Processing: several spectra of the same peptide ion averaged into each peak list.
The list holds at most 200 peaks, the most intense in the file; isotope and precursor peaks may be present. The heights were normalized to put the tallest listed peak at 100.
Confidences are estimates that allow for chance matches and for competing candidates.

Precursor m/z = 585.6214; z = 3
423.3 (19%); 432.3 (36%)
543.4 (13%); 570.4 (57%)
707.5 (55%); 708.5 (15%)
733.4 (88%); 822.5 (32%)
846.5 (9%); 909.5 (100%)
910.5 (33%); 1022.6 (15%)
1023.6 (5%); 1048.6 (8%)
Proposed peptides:
#1 HAVDFYISDFQSGLR	almost certain
Modifications: none
Formula: C80H115N21O24
Calculated monoisotopic mass: 1753.8424 Da
Share of listed intensity explained: 100%
Bonds covered: 7 of 14
Order taken from the database: H1-D4, F10-Q11, S12-R15
Peaks accounted for:
m/z 432.3: y4
m/z 707.5: y6
m/z 822.5: y7
m/z 909.5: y8
m/z 1022.6: y9
m/z 423.3: b4
m/z 570.4: b5
m/z 733.4: b6
m/z 846.5: b7
m/z 1048.6: b9
m/z 543.4: y5-NH3
m/z 708.5: y6 isotope
m/z 910.5: y8 isotope
m/z 1023.6: y9 isotope

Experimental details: Biological source: Zea mays. MS/MS fragmentation: HCD. The fragment scans are low resolution (about ±0.5 m/z).